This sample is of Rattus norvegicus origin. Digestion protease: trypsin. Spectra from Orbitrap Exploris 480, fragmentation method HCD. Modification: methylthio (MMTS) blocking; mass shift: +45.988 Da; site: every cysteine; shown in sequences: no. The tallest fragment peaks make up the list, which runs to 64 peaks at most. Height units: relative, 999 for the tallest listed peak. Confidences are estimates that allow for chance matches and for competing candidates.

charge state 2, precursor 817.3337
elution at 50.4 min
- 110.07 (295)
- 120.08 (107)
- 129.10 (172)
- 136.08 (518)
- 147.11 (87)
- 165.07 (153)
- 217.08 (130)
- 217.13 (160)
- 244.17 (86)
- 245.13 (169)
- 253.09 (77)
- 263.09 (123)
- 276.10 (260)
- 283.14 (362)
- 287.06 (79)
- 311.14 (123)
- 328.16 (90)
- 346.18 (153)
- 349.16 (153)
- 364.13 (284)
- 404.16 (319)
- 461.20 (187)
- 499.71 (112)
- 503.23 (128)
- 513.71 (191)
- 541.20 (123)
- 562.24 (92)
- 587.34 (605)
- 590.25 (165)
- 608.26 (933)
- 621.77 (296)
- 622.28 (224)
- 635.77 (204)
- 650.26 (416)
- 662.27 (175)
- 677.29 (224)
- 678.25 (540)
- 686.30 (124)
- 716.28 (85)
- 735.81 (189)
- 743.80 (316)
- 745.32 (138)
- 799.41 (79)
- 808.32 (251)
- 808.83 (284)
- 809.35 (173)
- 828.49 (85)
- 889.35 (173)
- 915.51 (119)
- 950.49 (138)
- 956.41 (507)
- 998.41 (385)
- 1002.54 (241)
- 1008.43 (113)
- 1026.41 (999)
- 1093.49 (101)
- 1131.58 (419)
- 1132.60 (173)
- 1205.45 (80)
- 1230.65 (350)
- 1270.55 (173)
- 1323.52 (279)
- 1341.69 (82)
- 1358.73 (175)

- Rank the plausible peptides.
  YFDDHPNHPFTDE (prob. 99%)

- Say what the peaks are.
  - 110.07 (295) immonium H
- 120.08 (107) immonium F
- 129.10 (172) none
- 136.08 (518) immonium Y
- 147.11 (87) none
- 165.07 (153) none
- 217.08 (130) int. TD
- 217.13 (160) int. PF-28
- 244.17 (86) none
- 245.13 (169) int. PF
- 253.09 (77) int. DH
- 263.09 (123) y2
- 276.10 (260) none
- 283.14 (362) a2
- 287.06 (79) none
- 311.14 (123) b2
- 328.16 (90) none
- 346.18 (153) int. PFT
- 349.16 (153) int. HPN
- 364.13 (284) y3
- 404.16 (319) none
- 461.20 (187) int. PFTD
- 499.71 (112) none
- 503.23 (128) none
- 513.71 (191) b8^2
- 541.20 (123) b4
- 562.24 (92) b9^2
- 587.34 (605) none
- 590.25 (165) y5-18
- 608.26 (933) y5
- 621.77 (296) none
- 622.28 (224) none
- 635.77 (204) b10^2
- 650.26 (416) a5
- 662.27 (175) y11^2
- 677.29 (224) b11-18^2
- 678.25 (540) b5
- 686.30 (124) b11^2
- 716.28 (85) none
- 735.81 (189) y12^2
- 743.80 (316) b12^2
- 745.32 (138) y6
- 799.41 (79) none
- 808.32 (251) precursor-18^2
- 808.83 (284) precursor-17^2
- 809.35 (173) none
- 828.49 (85) none
- 889.35 (173) b7
- 915.51 (119) none
- 950.49 (138) none
- 956.41 (507) y8
- 998.41 (385) a8
- 1002.54 (241) none
- 1008.43 (113) none
- 1026.41 (999) b8
- 1093.49 (101) none
- 1131.58 (419) none
- 1132.60 (173) none
- 1205.45 (80) none
- 1230.65 (350) none
- 1270.55 (173) b10
- 1323.52 (279) y11
- 1341.69 (82) none
- 1358.73 (175) none

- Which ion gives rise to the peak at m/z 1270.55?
  m/z 1270.55: b10, the first 10 residues (YFDDHPNHPF), charge 1+.

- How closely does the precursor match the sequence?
  Using the theoretical m/z of 817.3313, one obtains an error of +2.9 ppm.

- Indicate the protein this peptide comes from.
  3-alpha-hydroxysteroid dehydrogenase (Akr1c9, P23457), residues 310 to 322.